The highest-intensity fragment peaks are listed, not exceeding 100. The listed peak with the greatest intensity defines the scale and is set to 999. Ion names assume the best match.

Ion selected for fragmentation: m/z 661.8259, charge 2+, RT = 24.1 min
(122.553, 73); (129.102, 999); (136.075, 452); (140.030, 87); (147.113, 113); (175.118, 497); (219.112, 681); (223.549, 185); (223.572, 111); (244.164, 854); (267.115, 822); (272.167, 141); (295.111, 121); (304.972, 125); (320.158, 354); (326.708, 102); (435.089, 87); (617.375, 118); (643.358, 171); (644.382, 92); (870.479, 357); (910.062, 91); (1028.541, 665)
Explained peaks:
267.115	a2
1028.541	y10
175.118	y1
136.075	imm Y
870.479	y8
643.358	y5
272.167	y2
295.111	b2
Putative peptide: YMGTGGIDQKPR
Probability: 90%
PTMs: none; Calculated mass: 1321.6449 Da; Error: -5.8 ppm; Intensity explained: 44%; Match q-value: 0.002; Protein match: Cell surface hyaluronidase (Cemip2, Q5FWI3); Location: 847-858; Protein's organism: Mus musculus; Neutral mass: 1321.637 Da; Order not fixed by the main ion series: Y1-M2, G3-T4, G5-I7, D8-K10

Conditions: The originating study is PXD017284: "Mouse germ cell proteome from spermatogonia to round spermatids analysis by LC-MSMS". Organism: Mus musculus. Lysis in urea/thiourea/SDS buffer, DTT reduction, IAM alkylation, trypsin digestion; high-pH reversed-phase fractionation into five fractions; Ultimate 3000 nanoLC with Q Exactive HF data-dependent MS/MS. Sample details: material: male germ cells; fraction: fraction 3. Proteins were cut into peptides with trypsin. Acquired on Q Exactive HF with HCD.